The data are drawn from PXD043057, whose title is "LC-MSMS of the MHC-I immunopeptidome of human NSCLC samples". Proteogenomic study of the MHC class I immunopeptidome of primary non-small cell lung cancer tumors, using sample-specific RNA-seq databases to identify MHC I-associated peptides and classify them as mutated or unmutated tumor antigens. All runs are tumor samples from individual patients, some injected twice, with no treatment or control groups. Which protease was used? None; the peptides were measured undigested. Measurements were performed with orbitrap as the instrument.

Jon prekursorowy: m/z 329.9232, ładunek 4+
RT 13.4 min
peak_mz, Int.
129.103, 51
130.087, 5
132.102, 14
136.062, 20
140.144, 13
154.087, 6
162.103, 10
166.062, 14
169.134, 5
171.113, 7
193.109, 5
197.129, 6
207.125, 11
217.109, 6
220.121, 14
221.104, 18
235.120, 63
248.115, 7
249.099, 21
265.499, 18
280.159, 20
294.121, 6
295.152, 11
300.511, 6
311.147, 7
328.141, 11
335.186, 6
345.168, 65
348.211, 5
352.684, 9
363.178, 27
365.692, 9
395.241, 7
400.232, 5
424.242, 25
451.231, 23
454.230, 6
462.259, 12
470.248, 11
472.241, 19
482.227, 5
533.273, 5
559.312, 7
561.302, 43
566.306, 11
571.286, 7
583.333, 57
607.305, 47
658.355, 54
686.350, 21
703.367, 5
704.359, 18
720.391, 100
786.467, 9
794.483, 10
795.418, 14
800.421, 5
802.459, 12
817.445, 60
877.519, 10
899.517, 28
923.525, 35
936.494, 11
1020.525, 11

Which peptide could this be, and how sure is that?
{"HPQHPHGRTHL": "confident"}

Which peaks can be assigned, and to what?
132.102 → y1
583.333 → y5
720.391 → y6
817.445 → y7
235.120 → b2
363.178 → b3
566.306 → y5-NH3
703.367 → y6-NH3
800.421 → y7-NH3
936.494 → y8-H2O
533.273 → y9-NH3^2
217.109 → b2-H2O
345.168 → b3-H2O
482.227 → b4-H2O
207.125 → a2
335.186 → a3
686.350 → int(PHGRTH)